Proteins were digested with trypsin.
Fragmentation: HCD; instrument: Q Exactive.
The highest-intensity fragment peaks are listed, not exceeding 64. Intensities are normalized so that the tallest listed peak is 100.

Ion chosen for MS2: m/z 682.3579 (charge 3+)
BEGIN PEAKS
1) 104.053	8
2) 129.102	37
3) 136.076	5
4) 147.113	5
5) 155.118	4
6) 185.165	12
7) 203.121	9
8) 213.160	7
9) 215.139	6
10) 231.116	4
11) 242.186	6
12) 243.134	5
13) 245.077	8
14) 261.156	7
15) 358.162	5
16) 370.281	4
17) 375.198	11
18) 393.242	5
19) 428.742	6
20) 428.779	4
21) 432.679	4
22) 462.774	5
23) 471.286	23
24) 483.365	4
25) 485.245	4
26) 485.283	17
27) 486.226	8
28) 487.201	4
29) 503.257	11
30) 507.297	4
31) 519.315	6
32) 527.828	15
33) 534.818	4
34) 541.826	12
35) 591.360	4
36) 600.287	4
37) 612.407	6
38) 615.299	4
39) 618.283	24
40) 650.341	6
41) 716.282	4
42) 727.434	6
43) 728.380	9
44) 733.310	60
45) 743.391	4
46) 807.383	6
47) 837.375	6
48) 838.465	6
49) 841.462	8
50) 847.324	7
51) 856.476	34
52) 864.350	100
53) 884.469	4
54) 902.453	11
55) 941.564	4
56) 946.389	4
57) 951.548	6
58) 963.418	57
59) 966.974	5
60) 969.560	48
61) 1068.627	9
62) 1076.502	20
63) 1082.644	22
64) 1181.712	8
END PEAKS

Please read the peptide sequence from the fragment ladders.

The precursor ion at m/z 682.3579 carries charge 3+, so its neutral mass is 2044.052 Da.

The y ions, taken from the C-terminus, build up from water plus a proton (19.018):
y1 147.113: +128.095 = K
y2 261.156: +114.043 = N
y3 375.198: +114.042 = N
y4 503.257: +128.059 = Q
y5 618.283: +115.026 = D
y6 733.310: +115.027 = D
y7 864.350: +131.040 = M
y8 963.418: +99.068 = V
y9 1076.502: +113.084 = L/I
Delta (MH+ - last y): 968.56 = an unresolved gap

In the b series, reading runs from the N-terminus and begins at a proton (1.007):
b2 242.186: +241.179 = a gap, perhaps K + L/I
b3 370.281: +128.095 = K
b4 483.365: +113.084 = L/I
b5 612.407: +129.042 = E
b6 727.434: +115.027 = D
b7 856.476: +129.042 = E
b8 969.560: +113.084 = L/I
b9 1082.644: +113.084 = L/I
b10 1181.712: +99.068 = V

Putting the steps together: <241.179>KLEDELLVMDDQNNK. This is not a full sequence. I and L are not distinguished.

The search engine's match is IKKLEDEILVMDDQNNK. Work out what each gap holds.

241.179 = IK (calculated 241.179)
Its calculated mass is 2044.051 Da, and the precursor gives 2044.052.

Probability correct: 99%
Ion assignments: {"104.05": "imm. M", "129.10": "y1-H2O", "147.11": "y1", "185.17": "internal-LV-CO", "203.12": "internal-VM-CO", "213.16": "internal-LV", "215.14": "internal-LE-CO", "231.12": "internal-VM", "242.19": "b2", "243.13": "internal-LE", "245.08": "internal-ED", "261.16": "y2", "358.16": "internal-LED", "370.28": "b3", "375.20": "y3", "428.74": "b7^2+", "432.68": "y7^2+", "483.37": "b4", "485.25": "y4-H2O", "485.28": "b8^2+", "486.23": "y4-NH3", "487.20": "internal-LEDE", "503.26": "y4", "541.83": "b9^2+", "591.36": "b10^2+", "612.41": "b5", "618.28": "y5", "716.28": "y6-NH3", "727.43": "b6", "733.31": "y6", "838.47": "b7-H2O", "847.32": "y7-NH3", "856.48": "b7", "864.35": "y7", "941.56": "a8", "946.39": "y8-NH3", "951.55": "b8-H2O", "963.42": "y8", "969.56": "b8", "1076.50": "y9", "1082.64": "b9", "1181.71": "b10"}